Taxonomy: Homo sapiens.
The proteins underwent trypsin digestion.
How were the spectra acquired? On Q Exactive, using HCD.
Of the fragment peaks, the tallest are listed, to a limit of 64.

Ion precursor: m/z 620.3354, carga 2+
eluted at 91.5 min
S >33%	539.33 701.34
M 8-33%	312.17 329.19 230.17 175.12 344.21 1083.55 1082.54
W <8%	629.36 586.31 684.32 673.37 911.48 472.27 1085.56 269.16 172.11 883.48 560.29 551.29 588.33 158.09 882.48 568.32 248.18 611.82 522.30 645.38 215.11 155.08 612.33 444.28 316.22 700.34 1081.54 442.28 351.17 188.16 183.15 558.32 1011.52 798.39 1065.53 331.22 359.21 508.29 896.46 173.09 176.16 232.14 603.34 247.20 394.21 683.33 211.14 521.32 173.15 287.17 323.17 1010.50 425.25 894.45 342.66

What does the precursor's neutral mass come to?
1238.656 Da = 2 × (m/z − 1.00728).

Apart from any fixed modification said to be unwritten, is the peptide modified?
Yes - a TMT 6/10/11-plex tag on the N-terminus.

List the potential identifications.
[TMT6plex]-NQNDPLPGR
Confidence: 99%
Lower-ranked matches: -

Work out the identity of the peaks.
PG internal: 155.08
y1-NH3: 158.09
y1: 175.12
PL-CO internal: 183.15
PL internal: 211.14
y2-NH3: 215.11
cleaved tag: 230.17
y2: 232.14
y3-NH3: 312.17
a1: 316.22
y3: 329.19
b1: 344.21
y4-NH3: 425.25
y4: 442.28
a2: 444.28
b2: 472.27
y5-NH3: 522.30
y5: 539.33
a3: 558.32
b3: 586.31
prec-NH3++: 611.82
b4-H2O: 683.33
b4-NH3: 684.32
b4: 701.34
b5: 798.39
a6: 883.48
b6-NH3: 894.45
y8: 896.46
b6: 911.48
Likely interfering peptide: [TMT6plex]-EGGSLPPQAR, charge 2, m/z 620.85; its peaks: b4 560.29, y5 568.32, b5 673.37, y9 882.48